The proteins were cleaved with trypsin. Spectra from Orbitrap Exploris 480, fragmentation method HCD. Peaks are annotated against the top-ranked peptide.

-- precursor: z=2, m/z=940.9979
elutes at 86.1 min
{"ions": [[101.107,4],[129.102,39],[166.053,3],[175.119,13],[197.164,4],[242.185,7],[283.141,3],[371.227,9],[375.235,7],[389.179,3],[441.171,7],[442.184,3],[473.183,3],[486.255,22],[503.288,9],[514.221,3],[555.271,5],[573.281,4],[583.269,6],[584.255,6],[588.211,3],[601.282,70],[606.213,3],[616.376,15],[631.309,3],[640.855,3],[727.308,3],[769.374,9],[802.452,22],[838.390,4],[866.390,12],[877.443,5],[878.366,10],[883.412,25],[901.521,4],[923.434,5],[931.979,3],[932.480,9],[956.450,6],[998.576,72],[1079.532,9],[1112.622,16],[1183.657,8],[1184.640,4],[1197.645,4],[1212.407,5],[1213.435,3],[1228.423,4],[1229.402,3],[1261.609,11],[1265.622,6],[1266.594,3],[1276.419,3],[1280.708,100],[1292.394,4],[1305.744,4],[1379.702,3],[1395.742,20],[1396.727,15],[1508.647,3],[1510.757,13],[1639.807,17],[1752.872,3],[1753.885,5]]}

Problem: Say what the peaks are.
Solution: 175.119 -> y1; 375.235 -> y3; 503.288 -> y4; 616.376 -> y5; 802.452 -> y6; 901.521 -> y7; 998.576 -> y8; 1112.622 -> y9; 1183.657 -> y10; 1280.708 -> y11; 640.855 -> y11^2; 1395.742 -> y12; 1510.757 -> y13; 1639.807 -> y14; 1752.872 -> y15; 242.185 -> b2; 371.227 -> b3; 486.255 -> b4; 601.282 -> b5; 769.374 -> b7; 883.412 -> b8; 1079.532 -> b10; 1265.622 -> b11; 583.269 -> b5-18; 584.255 -> b5-17; 866.390 -> b8-17; 101.107 -> a1; 931.979 -> prec-18^2; 932.480 -> prec-17^2; 283.141 -> int. PAN; 473.183 -> int. IEDD; 1753.885 -> y15+i

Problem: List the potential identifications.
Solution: KIEDDPANPVWLQTVR (prob. 99%)